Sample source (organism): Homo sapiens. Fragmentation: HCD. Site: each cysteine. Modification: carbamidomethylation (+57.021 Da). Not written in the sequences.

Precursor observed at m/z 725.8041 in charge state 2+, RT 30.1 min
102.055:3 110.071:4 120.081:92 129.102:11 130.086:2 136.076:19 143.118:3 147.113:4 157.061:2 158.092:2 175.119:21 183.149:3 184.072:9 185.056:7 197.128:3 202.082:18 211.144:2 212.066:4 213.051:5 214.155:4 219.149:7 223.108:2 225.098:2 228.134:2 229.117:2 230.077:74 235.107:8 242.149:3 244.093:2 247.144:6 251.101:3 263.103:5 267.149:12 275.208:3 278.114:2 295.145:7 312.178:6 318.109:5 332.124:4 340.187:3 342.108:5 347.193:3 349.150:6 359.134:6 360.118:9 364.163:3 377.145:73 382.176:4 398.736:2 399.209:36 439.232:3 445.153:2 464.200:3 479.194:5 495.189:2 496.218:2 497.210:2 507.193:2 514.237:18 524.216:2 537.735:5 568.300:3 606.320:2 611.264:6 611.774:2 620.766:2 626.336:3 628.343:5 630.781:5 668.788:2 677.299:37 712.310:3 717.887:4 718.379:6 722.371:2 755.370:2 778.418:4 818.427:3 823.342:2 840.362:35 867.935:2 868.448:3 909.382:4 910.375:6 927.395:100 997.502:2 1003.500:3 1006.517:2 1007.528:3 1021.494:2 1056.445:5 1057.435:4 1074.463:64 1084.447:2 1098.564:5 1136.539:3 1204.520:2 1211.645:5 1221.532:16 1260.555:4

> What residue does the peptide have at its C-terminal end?
Arginine, symbol R.

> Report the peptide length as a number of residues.
The peptide is 11 residues long.

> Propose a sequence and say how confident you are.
{"NDFFSYYDSHR": "confident"}

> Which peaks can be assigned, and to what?
y1 = 175.119; y2 = 312.178; y3 = 399.209; y4 = 514.237; y5 = 677.299; y6 = 840.362; y7 = 927.395; y7^2+ = 464.200; y8 = 1074.463; y8^2+ = 537.735; y9 = 1221.532; y9^2+ = 611.264; y10^2+ = 668.788; b2 = 230.077; b3 = 377.145; b4 = 524.216; y1-NH3 = 158.092; y4-NH3 = 497.210; y6-NH3 = 823.342; y7-H2O = 909.382; y7-NH3 = 910.375; y8-H2O = 1056.445; y8-NH3 = 1057.435; b2-H2O = 212.066; b2-NH3 = 213.051; b3-H2O = 359.134; b3-NH3 = 360.118; a2 = 202.082; a3 = 349.150; a4 = 496.218; SY-CO internal = 223.108; SH internal = 225.098; FS internal = 235.107; SY internal = 251.101; DF internal = 263.103; FF-CO internal = 267.149; FF internal = 295.145; FFS-H2O internal = 364.163; FFS internal = 382.176; H immonium = 110.071; F immonium = 120.081; Y immonium = 136.076

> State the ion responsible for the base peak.
You are looking at y7 at m/z 927.395, which corresponds to the last 7 residues (SYYDSHR), charge 1+.

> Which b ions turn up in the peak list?
b2, b3 and b4.

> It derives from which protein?
Nuclear pore complex protein Nup205 (NUP205, Q92621), residues 1824 to 1834.